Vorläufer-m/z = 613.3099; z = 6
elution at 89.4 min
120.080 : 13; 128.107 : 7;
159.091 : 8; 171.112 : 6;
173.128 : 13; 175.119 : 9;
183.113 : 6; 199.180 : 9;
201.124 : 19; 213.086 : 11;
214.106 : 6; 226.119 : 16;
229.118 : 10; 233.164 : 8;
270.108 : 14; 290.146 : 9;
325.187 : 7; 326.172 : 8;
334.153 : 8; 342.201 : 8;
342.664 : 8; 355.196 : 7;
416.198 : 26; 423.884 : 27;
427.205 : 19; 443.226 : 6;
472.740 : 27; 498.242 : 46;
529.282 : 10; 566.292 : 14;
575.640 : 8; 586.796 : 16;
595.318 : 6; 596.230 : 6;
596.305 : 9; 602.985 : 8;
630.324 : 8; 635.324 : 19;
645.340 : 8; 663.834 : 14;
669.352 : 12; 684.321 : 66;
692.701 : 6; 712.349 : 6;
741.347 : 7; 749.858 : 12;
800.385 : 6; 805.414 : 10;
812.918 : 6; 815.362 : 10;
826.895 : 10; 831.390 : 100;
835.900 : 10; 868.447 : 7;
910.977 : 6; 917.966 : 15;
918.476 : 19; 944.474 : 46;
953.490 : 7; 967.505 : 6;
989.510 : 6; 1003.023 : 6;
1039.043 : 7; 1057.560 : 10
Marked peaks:
* 120.080 = F immonium
* 159.091 = W immonium
* 171.112 = VA internal
* 173.128 = a2
* 175.119 = y1
* 183.113 = b2-H2O
* 201.124 = b2
* 213.086 = PD internal
* 214.106 = y3 2+
* 226.119 = PQ internal
* 229.118 = VE internal
* 270.108 = DGP internal
* 290.146 = y2
* 325.187 = PQV internal
* 326.172 = PDI internal
* 334.153 = y5-NH3 2+
* 342.201 = DII internal
* 342.664 = y5 2+
* 416.198 = y6 2+
* 423.884 = y10 3+
* 427.205 = y3
* 472.740 = y7 2+
* 498.242 = y4
* 529.282 = y8 2+
* 566.292 = b5
* 586.796 = y9 2+
* 635.324 = y10 2+
* 645.340 = b16 3+
* 663.834 = y11 2+
* 684.321 = y5
* 692.701 = b18 3+
* 712.349 = PDKLEE internal
* 741.347 = y13-NH3 2+
* 749.858 = y13 2+
* 800.385 = y14 2+
* 805.414 = b13 2+
* 826.895 = y15-H2O 2+
* 831.390 = y6
* 835.900 = y15 2+
* 917.966 = b15 2+
* 918.476 = b15 2+ iso1
* 944.474 = y7
* 967.505 = b16 2+
* 1003.023 = b17 2+
* 1057.560 = y8
Proposed peptide: VTVEHPDKLEEK[Carbamidomethyl]FPQVAATGDGPDIIFWAHDR
Conf.: 0.25
Other possibilities: VTVEHPDK[Carbamidomethyl]LEEKFPQVAATGDGPDIIFWAHDR, probability 0.25; VTVEHPDKLEE[Carbamidomethyl]KFPQVAATGDGPDIIFWAHDR, probability 0.10; VTVEHPD[Carbamidomethyl]KLEEKFPQVAATGDGPDIIFWAHDR, probability 0.10
Positional isomers that this scan does not fully resolve.
Precursor neutral mass: 3673.816 Da

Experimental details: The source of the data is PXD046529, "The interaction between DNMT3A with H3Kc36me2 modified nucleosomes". The material is from Homo sapiens. Conditions of this sample: material: recombinant DNMT3A1 (1-427) in complex with H3Kc36me2 nucleosomes; treatment: EDC/sulfo-NHS cross-linking; extract: gel bands above DNMT3A1 1-427, tryptic digest. Digestion protease: trypsin. These spectra were measured on Orbitrap Fusion Lumos.